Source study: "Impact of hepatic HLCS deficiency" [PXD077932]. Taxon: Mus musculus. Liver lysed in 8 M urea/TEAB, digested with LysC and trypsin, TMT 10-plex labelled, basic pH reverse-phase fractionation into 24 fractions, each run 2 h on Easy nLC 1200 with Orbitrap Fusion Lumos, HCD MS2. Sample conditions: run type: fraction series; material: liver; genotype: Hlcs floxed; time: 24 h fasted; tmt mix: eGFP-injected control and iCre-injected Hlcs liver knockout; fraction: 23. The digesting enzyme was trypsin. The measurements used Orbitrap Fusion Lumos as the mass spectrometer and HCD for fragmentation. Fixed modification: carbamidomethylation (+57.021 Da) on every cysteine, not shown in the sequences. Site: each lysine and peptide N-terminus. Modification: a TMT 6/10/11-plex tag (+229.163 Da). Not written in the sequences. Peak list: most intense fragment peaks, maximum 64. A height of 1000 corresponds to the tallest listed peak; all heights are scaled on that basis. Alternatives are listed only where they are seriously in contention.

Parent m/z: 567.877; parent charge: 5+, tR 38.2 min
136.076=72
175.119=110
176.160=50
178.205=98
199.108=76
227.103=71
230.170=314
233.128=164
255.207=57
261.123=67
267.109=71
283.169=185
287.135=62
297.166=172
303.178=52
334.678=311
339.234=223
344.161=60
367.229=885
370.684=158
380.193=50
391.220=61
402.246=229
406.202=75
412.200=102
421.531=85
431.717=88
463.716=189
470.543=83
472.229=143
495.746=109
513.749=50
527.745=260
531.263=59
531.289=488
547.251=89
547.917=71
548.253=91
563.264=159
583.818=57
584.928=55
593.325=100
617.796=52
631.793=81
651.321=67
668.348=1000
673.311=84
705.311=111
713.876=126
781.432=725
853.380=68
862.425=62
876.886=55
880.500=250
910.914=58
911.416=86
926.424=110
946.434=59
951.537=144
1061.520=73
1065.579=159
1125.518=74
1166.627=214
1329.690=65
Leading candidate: HPEM[Oxidation]ADQAHM[Oxidation]PYTNAVIHEVQR (prob. 99%)
Monoisotopic mass: 2834.3431 Da; Explained intensity: 83%; Bond coverage: 20 of 21; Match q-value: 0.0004
Fragment annotation: y_1 (175.119), y_2 (303.178), y_3 (402.246), y_4 (531.289), y_5 (668.348), y_5 2+ (334.678), y_6 (781.432), y_6 2+ (391.220), y_7 (880.500), y_8 (951.537), y_9 (1065.579), y_10 (1166.627), y_10 2+ (583.818), y_11 (1329.690), y_12 2+ (713.876), b_1 (367.229), b_3 (593.325), b_3 2+ (297.166), b_4 2+ (370.684), b_5 2+ (406.202), b_6 (926.424), b_6 2+ (463.716), b_7 2+ (527.745), b_8 (1125.518), b_8 2+ (563.264), b_9 2+ (631.793), b_9 3+ (421.531), b_10 2+ (705.311), b_10 3+ (470.543), y_5-NH3 (651.321), b_6-CH4SO (862.425), b_8-CH4SO (1061.520), b_13-H2O 2+ (876.886), a_1 (339.234), int(PE-CO) (199.108), int(PE) (227.103), int(PY-CO) (233.128), int(PY) (261.123), int(HE) (267.109), int(TNA) (287.135), int(IHE) (380.193), int(PYTNA) (547.251), immonium Y (136.076), tag ion (230.170)